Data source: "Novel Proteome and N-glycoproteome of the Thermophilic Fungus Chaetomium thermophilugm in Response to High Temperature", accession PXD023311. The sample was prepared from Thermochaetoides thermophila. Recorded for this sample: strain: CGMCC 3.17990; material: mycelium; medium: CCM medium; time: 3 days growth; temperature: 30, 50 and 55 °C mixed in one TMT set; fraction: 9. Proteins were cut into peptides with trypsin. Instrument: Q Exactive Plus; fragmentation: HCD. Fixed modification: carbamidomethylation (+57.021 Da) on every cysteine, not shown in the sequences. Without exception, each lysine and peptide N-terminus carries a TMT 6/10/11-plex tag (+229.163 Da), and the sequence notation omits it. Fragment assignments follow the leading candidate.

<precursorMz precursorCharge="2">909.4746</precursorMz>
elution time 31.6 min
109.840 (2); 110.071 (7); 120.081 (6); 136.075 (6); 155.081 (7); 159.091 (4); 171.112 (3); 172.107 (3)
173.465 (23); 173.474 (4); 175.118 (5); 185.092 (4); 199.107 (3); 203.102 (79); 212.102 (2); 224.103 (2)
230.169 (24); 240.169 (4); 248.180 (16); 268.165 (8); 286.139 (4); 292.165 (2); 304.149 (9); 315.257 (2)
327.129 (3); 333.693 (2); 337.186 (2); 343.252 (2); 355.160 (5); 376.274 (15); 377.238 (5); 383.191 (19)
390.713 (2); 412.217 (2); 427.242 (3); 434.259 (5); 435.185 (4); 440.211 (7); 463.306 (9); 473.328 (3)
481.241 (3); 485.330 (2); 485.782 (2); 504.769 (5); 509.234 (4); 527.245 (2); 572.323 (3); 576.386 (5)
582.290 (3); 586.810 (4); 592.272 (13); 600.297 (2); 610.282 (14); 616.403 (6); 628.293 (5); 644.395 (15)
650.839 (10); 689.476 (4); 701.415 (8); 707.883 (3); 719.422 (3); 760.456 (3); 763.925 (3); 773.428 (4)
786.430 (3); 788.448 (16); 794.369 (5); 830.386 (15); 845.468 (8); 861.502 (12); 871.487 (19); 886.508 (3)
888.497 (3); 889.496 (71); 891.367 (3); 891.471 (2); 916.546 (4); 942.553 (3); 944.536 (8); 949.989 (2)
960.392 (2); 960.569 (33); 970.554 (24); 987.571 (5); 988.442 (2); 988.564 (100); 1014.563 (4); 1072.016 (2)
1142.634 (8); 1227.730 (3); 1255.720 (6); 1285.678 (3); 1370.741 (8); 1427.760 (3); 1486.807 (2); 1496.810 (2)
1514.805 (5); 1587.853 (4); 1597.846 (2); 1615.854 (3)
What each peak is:
y2 203.102
y3 304.149
y9 830.386
b1 377.238
b2 434.259
b4 644.395
b5 701.415
b6 788.448
b7 889.496
b8 988.564
b10 1142.634
b11 1255.720
b12 1370.741
b13 1427.760
b14 1514.805
b15 1615.854
y2-H2O 185.092
y3-H2O 286.139
b7-H2O 871.487
b8-H2O 970.554
b15-H2O 1597.846
a4 616.403
a6 760.456
a7 861.502
a8 960.569
a11 1227.730
a14 1486.807
a15 1587.853
internal GP 155.081
internal IG 171.112
internal TP 199.107
internal GPI 268.165
internal PGLD 383.191
internal PGLDG 440.211
internal PGLDGS 527.245
Imm-F 120.081
whole tag 230.169
Top hit: FGPIGSTVPGLDGSTPS (high, 99%)
PTMs: only the fixed ones; Molecular formula: C78[13C]4H129N18[15N]O27; Error: -3.5 ppm; Share of listed intensity explained: 65%; Bonds covered: 13 of 16; Measured neutral mass: 1816.935 Da; Specificity: one end was not made by the enzyme